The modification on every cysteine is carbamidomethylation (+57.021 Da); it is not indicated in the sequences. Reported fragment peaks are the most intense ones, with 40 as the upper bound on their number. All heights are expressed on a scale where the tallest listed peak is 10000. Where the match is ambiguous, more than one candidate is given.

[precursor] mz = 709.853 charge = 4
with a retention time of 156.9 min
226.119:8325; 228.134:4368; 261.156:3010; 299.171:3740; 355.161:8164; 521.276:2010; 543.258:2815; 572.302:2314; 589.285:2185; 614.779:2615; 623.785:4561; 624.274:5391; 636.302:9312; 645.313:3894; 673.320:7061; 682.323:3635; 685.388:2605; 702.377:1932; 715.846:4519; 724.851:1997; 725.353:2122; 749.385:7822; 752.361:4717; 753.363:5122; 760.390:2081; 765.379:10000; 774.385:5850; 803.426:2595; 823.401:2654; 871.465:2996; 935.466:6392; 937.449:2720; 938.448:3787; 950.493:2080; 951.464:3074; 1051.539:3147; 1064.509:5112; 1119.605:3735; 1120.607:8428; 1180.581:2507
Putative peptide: AIPNTHLVM(ox)HGSSSVPQEWLDM(ox)INK (prob. 90%)
Modified residues: oxidation on M9 and oxidation on M22; Bonds covered: 8 of 24; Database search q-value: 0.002
Fragment annotation: b(15)-H2O²⁺ = 765.38, y(5) = 636.30, internal-PQE = 355.16, y(6) = 749.39, y(7) = 935.47, b(15)²⁺ = 774.39, y(8) = 1064.51, b(14)-H2O²⁺ = 715.85, y(10)²⁺ = 645.31, b(18)²⁺ = 951.46, y(2) = 261.16, y(7)-CH4SO = 871.47, y(6)-CH4SO = 685.39, y(5)-CH4SO = 572.30, b(14)²⁺ M+1 = 725.35, y(4) = 521.28, b(14)²⁺ = 724.85

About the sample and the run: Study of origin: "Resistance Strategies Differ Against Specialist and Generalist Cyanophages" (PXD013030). Proteins were subjected to digestion with trypsin. Note that the data were acquired on Q Exactive with HCD fragmentation.